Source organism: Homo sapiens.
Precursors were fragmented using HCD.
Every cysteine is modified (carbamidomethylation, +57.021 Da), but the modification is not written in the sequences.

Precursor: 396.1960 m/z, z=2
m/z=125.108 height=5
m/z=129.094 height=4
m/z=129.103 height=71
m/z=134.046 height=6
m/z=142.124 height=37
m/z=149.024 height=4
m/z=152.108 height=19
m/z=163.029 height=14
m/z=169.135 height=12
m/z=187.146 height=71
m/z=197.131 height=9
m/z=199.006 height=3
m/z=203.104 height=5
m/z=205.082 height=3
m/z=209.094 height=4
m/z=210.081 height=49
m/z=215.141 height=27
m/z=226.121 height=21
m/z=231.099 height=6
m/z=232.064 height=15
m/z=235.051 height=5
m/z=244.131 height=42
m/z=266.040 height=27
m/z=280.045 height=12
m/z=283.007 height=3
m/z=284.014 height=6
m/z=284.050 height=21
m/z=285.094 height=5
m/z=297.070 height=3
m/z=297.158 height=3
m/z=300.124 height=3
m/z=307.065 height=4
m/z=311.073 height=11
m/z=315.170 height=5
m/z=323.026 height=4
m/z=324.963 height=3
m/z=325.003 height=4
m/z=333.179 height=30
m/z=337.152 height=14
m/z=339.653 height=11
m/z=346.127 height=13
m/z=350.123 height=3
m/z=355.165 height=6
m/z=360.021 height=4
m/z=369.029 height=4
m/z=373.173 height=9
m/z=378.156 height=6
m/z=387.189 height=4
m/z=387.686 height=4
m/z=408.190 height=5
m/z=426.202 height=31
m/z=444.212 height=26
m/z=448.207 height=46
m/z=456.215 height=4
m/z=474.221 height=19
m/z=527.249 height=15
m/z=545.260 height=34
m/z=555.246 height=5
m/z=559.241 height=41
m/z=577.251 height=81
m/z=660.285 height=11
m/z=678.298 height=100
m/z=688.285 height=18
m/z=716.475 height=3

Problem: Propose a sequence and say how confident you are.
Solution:
  LTEDKAD | 99%

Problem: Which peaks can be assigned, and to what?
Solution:
678.298: y(6)
577.251: y(5)
187.146: a(2)
448.207: y(4)
244.131: internal DK
559.241: y(5)-H2O
333.179: y(3)
215.141: b(2)
444.212: internal EDKA
474.221: internal TEDK
346.127: internal TED
339.653: y(6) 2+
660.285: y(6)-H2O
197.131: b(2)-H2O
373.173: internal EDK
355.165: internal EDK-H2O
231.099: internal TE
134.046: y(1)
315.170: y(3)-H2O
203.104: internal TE-CO
387.189: p-H2O 2+
387.686: p-NH3 2+
205.082: y(2)

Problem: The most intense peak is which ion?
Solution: The peak at m/z 678.298 comes from y(6), that is, the last 6 residues (TEDKAD), charge 1+.

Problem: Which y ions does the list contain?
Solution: y1, y2, y3, y4, y5 and y6.